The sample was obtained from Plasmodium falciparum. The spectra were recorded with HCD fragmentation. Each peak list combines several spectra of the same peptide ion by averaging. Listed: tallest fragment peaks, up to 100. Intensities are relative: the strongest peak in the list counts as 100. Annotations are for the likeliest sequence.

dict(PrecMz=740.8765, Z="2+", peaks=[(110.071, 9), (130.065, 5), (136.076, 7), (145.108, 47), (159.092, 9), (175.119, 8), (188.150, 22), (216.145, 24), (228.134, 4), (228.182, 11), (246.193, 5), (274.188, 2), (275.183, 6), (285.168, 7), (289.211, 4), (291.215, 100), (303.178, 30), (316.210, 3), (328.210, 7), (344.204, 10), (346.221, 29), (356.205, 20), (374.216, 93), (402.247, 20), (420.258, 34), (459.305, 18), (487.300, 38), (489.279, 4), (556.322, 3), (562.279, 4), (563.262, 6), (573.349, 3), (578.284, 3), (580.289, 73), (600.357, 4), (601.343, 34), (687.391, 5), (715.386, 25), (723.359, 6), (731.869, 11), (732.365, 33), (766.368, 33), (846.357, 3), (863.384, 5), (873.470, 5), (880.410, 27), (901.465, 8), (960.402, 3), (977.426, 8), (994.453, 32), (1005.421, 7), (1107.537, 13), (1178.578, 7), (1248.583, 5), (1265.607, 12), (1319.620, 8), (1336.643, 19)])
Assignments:
  291.215 y1 +K[+144.1021]
  420.258 y2 +E
  580.289 y3 +C[+57.0215]
  766.368 y4 +W
  880.410 y5 +N
  994.453 y6 +N
  1107.537 y7 +L
  1178.578 y8 +A
  1265.607 y9 +S
  216.145 b1 +[+144.1021]-A
  303.178 b2 +S
  374.216 b3 +A
  487.300 b4 +L
  601.343 b5 +N
  715.386 b6 +N
  901.465 b7 +W
  274.188 y1-NH3
  402.247 y2-H2O
  562.279 y3-H2O
  563.262 y3-NH3
  863.384 y5-NH3
  977.426 y6-NH3
  1248.583 y9-NH3
  285.168 b2-H2O
  356.205 b3-H2O
  188.150 a1
  275.183 a2
  346.221 a3
  459.305 a4
  573.349 a5
  687.391 a6
  873.470 a7
  731.869 p-H2O²⁺
  732.365 p-NH3²⁺
  228.134 internal-LN
  159.092 imm(W)
  145.108 cleaved tag
ID: [+144.1021]-ASALNNWC[+57.0215]EK[+144.1021], 99%
Modifications: an iTRAQ 4-plex tag on the N-terminus, carbamidomethylation on C8 and an iTRAQ 4-plex tag on K10
Molecular formula: C58[13C]6H101N17[15N]2O19S
Calculated mass: 1479.7384 Da
Explained intensity: 87%
Bonds covered: 9 of 9
Order not fixed by the main ion series: none